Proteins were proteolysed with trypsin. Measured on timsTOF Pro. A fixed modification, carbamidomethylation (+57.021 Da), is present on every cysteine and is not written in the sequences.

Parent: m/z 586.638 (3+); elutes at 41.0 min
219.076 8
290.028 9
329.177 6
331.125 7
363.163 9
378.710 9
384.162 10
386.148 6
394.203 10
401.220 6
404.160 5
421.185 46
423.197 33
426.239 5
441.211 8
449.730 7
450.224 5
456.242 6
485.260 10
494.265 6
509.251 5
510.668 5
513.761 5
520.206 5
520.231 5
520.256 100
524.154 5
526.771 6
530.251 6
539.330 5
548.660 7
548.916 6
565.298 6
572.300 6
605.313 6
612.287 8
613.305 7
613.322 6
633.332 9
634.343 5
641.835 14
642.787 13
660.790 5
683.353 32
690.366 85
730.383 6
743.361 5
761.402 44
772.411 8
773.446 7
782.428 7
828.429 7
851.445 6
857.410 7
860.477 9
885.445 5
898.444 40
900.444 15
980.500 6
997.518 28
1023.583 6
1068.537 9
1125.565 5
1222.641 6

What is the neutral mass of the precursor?
1756.892 Da; that is (m/z − 1.00728) times 3.

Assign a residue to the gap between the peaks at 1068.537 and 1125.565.
The peaks are 57.028 apart, matching glycine (G) with residue mass 57.021.

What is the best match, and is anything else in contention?
SQFIHGLDVAGIVMDR (confident, 99%)

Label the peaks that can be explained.
363.16 [b3], 401.22 [internal-GIVM], 404.16 [y3-NH3], 421.19 [y3], 423.20 [internal-HGLD], 441.21 [b8-NH3 2+], 449.73 [b8 2+], 520.26 [y4], 613.31 [b5], 633.33 [y5], 641.84 [y12 2+], 690.37 [y6], 761.40 [y7], 860.48 [y8], 898.44 [b8], 980.50 [b9-NH3], 997.52 [b9], 1068.54 [b10], 1125.57 [b11]

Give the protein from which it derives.
Large ribosomal subunit protein bL20 (rplT, B8H308), residues 77 to 92.